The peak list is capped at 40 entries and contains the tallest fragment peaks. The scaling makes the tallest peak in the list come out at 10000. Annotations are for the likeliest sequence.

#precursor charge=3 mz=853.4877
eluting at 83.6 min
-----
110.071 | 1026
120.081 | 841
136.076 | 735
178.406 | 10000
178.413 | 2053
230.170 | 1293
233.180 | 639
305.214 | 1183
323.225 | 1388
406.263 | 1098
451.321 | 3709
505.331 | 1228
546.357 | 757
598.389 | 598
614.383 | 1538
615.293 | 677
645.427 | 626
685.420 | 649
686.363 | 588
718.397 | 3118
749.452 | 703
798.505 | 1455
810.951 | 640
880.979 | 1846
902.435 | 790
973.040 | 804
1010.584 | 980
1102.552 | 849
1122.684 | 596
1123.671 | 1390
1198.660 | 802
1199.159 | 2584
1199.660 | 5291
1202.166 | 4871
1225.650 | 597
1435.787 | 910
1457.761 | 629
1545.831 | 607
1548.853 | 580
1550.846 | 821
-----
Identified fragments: y1 +K[+304.2071] at 451.321; y2 +Y at 614.383; y3 +A at 685.420; y4 +L at 798.505; y6 +PN[+0.9840] at 1010.584; y7 +L at 1123.671; b1 +[+304.2071]-T at 406.263; b10 at 1435.787; b10^2+ at 718.397; b13^2+ +LPN[+0.9840] at 880.979; b15^2+ +LA at 973.040; imm. F at 120.081; imm. Y at 136.076; intact tag at 305.214
Best hit: [+304.2071]-TSLSFLNRPDLPN[+0.9840]LAYK[+304.2071]
Assignment confidence: fairly confident, 90%
Modifications: a TMTpro tag on the N-terminus, deamidation on N13 and a TMTpro tag on K17
Monoisotopic mass: 2557.4401 Da
Intensity explained: 33%
Cleavages seen: 7 of 16
Taxon: Homo sapiens
Order not fixed by the main ion series: S2-D10, P12-N13

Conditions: The sample material stems from Homo sapiens. Recorded for this sample: strain: HCT116; material: cell lysate; extract: soluble fraction after 48-58 °C heat gradient; multiplexed treatments: water control, O-acetyl-ADP-ribose, ADP-ribose, nicotinamide, NAD, AMP (1 mM each). The proteins had been digested by trypsin. The spectra come from Orbitrap Fusion Lumos, and fragmentation was by HCD.